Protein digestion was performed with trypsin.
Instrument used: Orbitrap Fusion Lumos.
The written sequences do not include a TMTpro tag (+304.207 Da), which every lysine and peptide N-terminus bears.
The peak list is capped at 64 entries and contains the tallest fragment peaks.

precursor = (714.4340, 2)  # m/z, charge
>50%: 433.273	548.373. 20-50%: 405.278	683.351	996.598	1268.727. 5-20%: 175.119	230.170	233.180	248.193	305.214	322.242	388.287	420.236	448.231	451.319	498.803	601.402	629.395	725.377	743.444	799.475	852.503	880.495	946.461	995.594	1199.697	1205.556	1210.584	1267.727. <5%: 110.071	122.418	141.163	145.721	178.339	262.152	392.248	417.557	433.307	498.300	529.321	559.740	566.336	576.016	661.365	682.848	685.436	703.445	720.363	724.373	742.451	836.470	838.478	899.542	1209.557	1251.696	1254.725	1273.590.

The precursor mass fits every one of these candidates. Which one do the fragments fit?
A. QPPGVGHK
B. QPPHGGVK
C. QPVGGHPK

Choice C, QPVGGHPK. b and y ions matched to peaks: 4 for A, 4 for B and 11 for C.

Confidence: 99%
Assigned peaks: y1 at 451.319 | y2 at 548.373 | y3 at 685.436 | y4 at 742.451 | y5 at 799.475 | y7 at 995.594 | y7++ at 498.300 | b1 at 433.273 | b3 at 629.395 | b5 at 743.444 | b6 at 880.495 | y1-H2O at 433.307 | a1 at 405.278 | a3 at 601.402 | a6 at 852.503 | internal PVGGH at 448.231 | H immonium at 110.071 | tag ion at 305.214